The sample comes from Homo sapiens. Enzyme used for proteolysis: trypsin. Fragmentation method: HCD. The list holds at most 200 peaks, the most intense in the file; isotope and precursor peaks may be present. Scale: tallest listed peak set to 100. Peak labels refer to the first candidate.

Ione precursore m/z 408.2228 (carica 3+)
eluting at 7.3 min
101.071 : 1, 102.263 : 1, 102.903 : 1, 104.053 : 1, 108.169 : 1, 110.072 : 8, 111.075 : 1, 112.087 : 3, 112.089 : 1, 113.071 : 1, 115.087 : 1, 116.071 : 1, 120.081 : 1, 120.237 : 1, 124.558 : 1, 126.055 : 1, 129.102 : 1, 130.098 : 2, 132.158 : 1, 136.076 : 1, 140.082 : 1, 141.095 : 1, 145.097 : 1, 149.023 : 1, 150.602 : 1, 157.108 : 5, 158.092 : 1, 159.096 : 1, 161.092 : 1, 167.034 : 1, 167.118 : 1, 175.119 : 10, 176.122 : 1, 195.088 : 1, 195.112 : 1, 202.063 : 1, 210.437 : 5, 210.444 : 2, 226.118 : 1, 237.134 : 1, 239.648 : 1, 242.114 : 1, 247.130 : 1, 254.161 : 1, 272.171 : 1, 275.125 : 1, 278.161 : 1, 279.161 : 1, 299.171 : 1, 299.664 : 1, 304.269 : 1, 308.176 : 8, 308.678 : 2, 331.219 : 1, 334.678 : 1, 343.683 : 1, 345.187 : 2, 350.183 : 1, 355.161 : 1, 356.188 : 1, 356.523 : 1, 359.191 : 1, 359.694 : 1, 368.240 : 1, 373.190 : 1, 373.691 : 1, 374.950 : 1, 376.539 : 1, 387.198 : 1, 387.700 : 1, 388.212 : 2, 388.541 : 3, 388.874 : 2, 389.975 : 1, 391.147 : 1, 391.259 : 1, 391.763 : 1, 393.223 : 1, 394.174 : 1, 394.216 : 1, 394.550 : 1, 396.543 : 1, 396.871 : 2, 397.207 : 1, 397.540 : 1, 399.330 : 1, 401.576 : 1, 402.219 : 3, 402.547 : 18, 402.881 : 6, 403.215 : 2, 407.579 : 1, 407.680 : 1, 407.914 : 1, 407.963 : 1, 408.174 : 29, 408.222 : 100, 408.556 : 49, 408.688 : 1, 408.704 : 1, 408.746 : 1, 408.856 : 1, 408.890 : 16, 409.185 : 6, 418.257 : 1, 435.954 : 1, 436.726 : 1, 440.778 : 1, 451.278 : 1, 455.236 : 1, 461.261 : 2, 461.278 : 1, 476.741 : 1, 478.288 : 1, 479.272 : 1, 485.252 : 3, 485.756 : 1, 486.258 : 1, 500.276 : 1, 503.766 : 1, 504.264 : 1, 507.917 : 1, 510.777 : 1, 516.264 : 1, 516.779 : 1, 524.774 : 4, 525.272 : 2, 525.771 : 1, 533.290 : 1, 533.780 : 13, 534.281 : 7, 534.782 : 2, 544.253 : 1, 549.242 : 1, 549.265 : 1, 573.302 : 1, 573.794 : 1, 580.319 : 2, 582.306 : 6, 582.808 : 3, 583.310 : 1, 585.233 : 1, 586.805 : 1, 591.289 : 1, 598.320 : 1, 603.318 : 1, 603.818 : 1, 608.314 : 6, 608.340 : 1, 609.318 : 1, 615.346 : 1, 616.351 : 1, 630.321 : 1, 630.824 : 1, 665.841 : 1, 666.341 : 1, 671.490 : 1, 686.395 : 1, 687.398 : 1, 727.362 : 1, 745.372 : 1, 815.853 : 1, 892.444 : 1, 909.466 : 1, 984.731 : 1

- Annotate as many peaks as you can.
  {"101.071": "immonium Q", "110.072": "immonium H", "111.075": "immonium H iso1", "112.087": "immonium R-NH3", "120.081": "immonium F", "157.108": "y1-H2O", "158.092": "y1-NH3", "159.096": "y1-NH3 iso1", "167.118": "int(PP-CO)", "175.119": "y1", "176.122": "y1 iso1", "195.112": "int(PP)", "226.118": "int(PQ)", "237.134": "b2-NH3", "239.648": "y3^2+", "254.161": "b2", "299.664": "y4-NH3^2+", "308.176": "y4^2+", "308.678": "y4^2+ iso1", "331.219": "y2", "355.161": "int(PQE)", "356.188": "y8^3+", "356.523": "y8^3+ iso1", "373.190": "b6^2+", "373.691": "b6^2+ iso1", "402.219": "precursor-H2O^3+", "402.547": "precursor-NH3^3+", "402.881": "precursor-NH3^3+ iso1", "403.215": "precursor-NH3^3+ iso2", "408.222": "precursor^3+", "408.556": "precursor^3+ iso1", "436.726": "y6^2+", "451.278": "a4", "461.261": "b4-H2O", "476.741": "y7-NH3^2+", "478.288": "y3", "479.272": "b4", "485.252": "y7^2+", "485.756": "y7^2+ iso1", "486.258": "y7^2+ iso2", "516.264": "b8-NH3^2+", "524.774": "b8^2+", "525.272": "b8^2+ iso1", "525.771": "b8^2+ iso2", "533.780": "y8^2+", "534.281": "y8^2+ iso1", "534.782": "y8^2+ iso2", "580.319": "a5", "591.289": "b5-NH3", "598.320": "y4-NH3", "608.314": "b5", "609.318": "b5 iso1", "615.346": "y4", "616.351": "y4 iso1", "727.362": "b6-H2O", "745.372": "b6", "892.444": "b7"}

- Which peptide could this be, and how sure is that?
  RPPQEHFRR, 0.99